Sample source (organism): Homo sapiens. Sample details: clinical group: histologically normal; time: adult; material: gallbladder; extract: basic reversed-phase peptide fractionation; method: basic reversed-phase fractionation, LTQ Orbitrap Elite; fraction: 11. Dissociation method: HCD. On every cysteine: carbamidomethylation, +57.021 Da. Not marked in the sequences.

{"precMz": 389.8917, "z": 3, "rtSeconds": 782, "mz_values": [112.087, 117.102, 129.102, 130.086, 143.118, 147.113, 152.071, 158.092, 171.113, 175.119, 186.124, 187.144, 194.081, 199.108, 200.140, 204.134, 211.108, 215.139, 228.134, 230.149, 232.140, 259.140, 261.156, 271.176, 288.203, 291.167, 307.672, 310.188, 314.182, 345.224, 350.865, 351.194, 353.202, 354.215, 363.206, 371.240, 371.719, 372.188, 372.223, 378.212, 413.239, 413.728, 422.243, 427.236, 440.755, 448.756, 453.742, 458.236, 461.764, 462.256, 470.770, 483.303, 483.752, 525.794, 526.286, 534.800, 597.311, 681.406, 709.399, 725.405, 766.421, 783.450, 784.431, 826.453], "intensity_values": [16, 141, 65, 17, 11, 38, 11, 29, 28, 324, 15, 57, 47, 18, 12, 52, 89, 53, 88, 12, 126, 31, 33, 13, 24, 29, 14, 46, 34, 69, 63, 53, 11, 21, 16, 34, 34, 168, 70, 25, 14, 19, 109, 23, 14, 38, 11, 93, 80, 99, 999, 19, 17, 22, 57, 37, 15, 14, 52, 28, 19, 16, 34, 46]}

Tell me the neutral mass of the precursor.
It is 1166.653 Da, since (m/z − 1.00728) × 3 gives that value.

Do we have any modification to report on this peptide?
Negative.

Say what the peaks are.
175.119: y1
232.140: y2
458.236: y4
307.672: y5++
371.719: y6++
422.243: y7++
470.770: y8++
314.182: y8+++
534.800: y9++
228.134: b2
158.092: y1-NH3
597.311: y5-NH3
725.405: y6-NH3
363.206: y6-NH3++
826.453: y7-NH3
413.239: y7-H2O++
413.728: y7-NH3++
461.764: y8-H2O++
462.256: y8-NH3++
525.794: y9-H2O++
526.286: y9-NH3++
211.108: b2-NH3
200.140: a2
171.113: int PT-CO
199.108: int PT
230.149: int TK
483.303: int PTKR
709.399: int PTKRPE
112.087: imm(R-NH3)

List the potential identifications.
VQPTKRPEGR
Conf.: confident, 99%